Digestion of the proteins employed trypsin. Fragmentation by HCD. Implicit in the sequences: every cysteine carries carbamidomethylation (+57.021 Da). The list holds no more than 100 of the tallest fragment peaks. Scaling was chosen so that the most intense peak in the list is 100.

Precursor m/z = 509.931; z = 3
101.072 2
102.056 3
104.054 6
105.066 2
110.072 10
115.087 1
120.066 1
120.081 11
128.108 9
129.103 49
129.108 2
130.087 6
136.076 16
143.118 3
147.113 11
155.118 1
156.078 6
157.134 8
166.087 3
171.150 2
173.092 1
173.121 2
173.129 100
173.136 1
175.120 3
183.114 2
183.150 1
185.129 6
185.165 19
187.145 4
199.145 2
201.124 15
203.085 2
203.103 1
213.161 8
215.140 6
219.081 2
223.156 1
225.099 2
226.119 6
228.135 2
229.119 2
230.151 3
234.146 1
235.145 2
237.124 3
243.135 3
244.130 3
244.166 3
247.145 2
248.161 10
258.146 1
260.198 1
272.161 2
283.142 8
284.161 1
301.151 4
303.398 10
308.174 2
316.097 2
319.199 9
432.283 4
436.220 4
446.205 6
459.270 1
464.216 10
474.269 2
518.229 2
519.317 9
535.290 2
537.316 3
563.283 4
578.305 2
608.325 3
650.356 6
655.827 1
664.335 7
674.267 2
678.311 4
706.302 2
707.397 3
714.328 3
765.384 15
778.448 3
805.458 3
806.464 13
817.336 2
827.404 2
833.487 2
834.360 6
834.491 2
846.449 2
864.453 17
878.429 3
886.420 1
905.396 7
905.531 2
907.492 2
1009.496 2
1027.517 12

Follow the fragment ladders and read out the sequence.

Charge 3+ and m/z 509.931 put the neutral mass of the precursor at 1526.771 Da.

In the y series, reading runs from the C-terminus and begins at water plus a proton (19.018):
y1 147.113: +128.095 = K
y2 248.161: +101.048 = T
y3 319.199: +71.038 = A
y4 432.283: +113.084 = L/I
y5 519.317: +87.034 = S
y6 650.356: +131.039 = M
y7 765.384: +115.028 = D
y8 864.453: +99.069 = V
y9 1027.517: +163.064 = Y
From the final y ion to the full peptide (MH+): 500.26 = an unassigned stretch

b fragments, read from the N-terminus, starting with one proton (1.007):
b2 201.124: +200.117 = a gap (could be L/I + S, or T + V, in either order)
b3 258.146: +57.022 = G
b? 664.335: +406.189 = an unassigned stretch
b? 878.429: +214.094 = a gap (could be D + V, in either order)

Between the cleavages of b 258.146 and y 1027.517, by the precursor mass: 243.12 = a gap (could be D + K, or R + S, in either order)

What the steps support is <gap 200.117>G<gap 243.12>YVDMSLATK; they leave the rest open. Mass does not tell L from I, so L stands for either.

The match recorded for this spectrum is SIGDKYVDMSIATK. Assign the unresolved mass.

Gap 200.117 -> SI (200.116)
Gap 243.12 -> DK (243.122)
Whole peptide: calculated 1526.765 Da, measured 1526.771.

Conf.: almost certain
Explained peaks:
immonium M	104.054
y1-18	129.103
y1-17	130.087
immonium Y	136.076
y1	147.113
internal IA-28	157.134
internal AT	173.092
a2	173.129
b2-18	183.114
internal IA	185.129
b2	201.124
internal MS	219.081
a3	230.151
internal DK	244.130
y2	248.161
b3	258.146
internal SIA	272.161
internal GDK	301.151
y3	319.199
y4	432.283
internal GDKY	464.216
y5	519.317
y10^2	578.305
y6	650.356
y12-17^2	655.827
b6	664.335
y7	765.384
y8-18	846.449
y8	864.453
b8	878.429
y9	1027.517